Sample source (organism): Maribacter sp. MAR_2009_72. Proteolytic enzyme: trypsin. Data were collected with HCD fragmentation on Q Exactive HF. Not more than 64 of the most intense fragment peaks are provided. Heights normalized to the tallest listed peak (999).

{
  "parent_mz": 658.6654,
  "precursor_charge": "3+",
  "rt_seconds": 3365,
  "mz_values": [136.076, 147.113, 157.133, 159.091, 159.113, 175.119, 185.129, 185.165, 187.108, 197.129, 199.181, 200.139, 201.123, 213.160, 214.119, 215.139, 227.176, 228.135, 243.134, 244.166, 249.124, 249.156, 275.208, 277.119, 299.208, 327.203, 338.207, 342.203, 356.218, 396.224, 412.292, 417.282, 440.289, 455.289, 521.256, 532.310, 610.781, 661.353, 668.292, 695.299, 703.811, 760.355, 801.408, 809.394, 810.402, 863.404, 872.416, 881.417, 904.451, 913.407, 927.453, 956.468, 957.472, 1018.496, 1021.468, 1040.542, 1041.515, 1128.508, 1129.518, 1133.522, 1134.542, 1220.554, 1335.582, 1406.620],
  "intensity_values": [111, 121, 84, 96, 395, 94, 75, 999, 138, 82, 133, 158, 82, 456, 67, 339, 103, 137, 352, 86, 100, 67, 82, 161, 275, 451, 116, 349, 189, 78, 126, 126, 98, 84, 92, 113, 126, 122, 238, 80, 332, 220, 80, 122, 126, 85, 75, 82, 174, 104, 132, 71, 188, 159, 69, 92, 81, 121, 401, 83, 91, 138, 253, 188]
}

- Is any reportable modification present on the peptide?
  Yes. To report: deamidation on N7.

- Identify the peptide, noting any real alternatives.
  VIEILAN[+0.9840]SDNGWEDAAKK - very high, 99%

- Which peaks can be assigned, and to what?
  y1 at 147.113 | internal LA-CO at 157.133 | imm. W at 159.091 | internal LA at 185.129 | a2 at 185.165 | internal IL-CO at 199.181 | internal AK at 200.139 | b2 at 213.160 | internal IE-CO at 215.139 | internal IL at 227.176 | internal IE at 243.134 | y2 at 275.208 | internal IEI-H2O at 338.207 | b3 at 342.203 | internal IEI at 356.218 | y4 at 417.282 | b4 at 455.289 | y5 at 532.310 | y11²⁺ at 610.781 | y6 at 661.353 | y12²⁺ at 668.292 | y13-NH3²⁺ at 695.299 | y13²⁺ at 703.811 | y14²⁺ at 760.355 | y16-H2O²⁺ at 872.416 | y16²⁺ at 881.417 | y8 at 904.451 | y9 at 1018.496 | y10 at 1133.522 | y11 at 1220.554 | y12 at 1335.582 | y13 at 1406.620

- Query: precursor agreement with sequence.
  Theoretical m/z = 658.6653, thus error = +0.1 ppm.

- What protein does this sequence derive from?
  Dodecin domain-containing protein (SAMN05192540_1786, A0A1H4N053, Maribacter dokdonensis), residues 6 to 23.